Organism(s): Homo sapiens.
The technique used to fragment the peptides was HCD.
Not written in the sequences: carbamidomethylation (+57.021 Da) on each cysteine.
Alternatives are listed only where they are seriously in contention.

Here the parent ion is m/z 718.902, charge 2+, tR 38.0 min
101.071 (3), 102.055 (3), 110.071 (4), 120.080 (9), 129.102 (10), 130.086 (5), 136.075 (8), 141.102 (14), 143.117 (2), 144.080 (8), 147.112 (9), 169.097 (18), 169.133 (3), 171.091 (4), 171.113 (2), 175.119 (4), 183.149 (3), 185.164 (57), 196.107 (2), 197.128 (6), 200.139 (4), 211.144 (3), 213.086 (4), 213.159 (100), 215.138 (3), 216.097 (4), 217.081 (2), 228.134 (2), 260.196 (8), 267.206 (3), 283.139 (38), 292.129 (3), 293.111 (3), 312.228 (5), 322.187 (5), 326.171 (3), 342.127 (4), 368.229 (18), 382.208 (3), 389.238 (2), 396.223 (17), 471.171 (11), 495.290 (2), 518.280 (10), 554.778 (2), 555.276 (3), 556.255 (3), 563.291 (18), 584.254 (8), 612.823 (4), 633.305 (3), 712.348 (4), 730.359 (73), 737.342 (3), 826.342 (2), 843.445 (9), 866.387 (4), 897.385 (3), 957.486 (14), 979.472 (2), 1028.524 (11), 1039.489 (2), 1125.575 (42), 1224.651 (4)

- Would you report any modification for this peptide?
  Negative.

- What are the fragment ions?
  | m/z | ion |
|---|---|
| 147.112 | y1 +K |
| 260.196 | y2 +L |
| 389.238 | y3 +E |
| 518.280 | y4 +E |
| 633.305 | y5 +D |
| 730.359 | y6 +P |
| 843.445 | y7 +I |
| 957.486 | y8 +N |
| 1028.524 | y9 +A |
| 1125.575 | y10 +P |
| 563.291 | y10++ |
| 1224.651 | y11 +V |
| 612.823 | y11++ |
| 213.159 | b2 +LV |
| 312.228 | b3 +V |
| 129.102 | y1-H2O |
| 130.086 | y1-NH3 |
| 712.348 | y6-H2O |
| 554.778 | y10-NH3++ |
| 185.164 | a2 |
| 141.102 | internal PA-CO |
| 169.097 | internal PA |
| 169.133 | internal VP-CO |
| 183.149 | internal IP-CO |
| 197.128 | internal VP |
| 200.139 | internal NI-CO |
| 211.144 | internal IP |
| 213.086 | internal PD |
| 228.134 | internal NI |
| 283.139 | internal PAN |
| 326.171 | internal IPD |
| 342.127 | internal PDE |
| 382.208 | internal VPAN |
| 396.223 | internal PANI |
| 471.171 | internal PDEE |
| 584.254 | internal PDEEL |
| 102.055 | immonium E |
| 555.276 | y10-NH3++ 13C |

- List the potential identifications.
  LVVPANIPDEELK
Confidence: near certain, 99%

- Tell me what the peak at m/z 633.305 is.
  Ion: y5. m/z: 633.305. Corresponds to the last 5 residues (DEELK), charge 1+.

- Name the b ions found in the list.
  b2 and b3.

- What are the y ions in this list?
  y1, y2, y3, y4, y5, y6, y7, y8, y9, y10 and y11.

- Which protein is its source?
  Phosphatidylinositol-3,5-bisphosphate 3-phosphatase MTMR2 (MTMR2, Q13614), residues 244 to 256.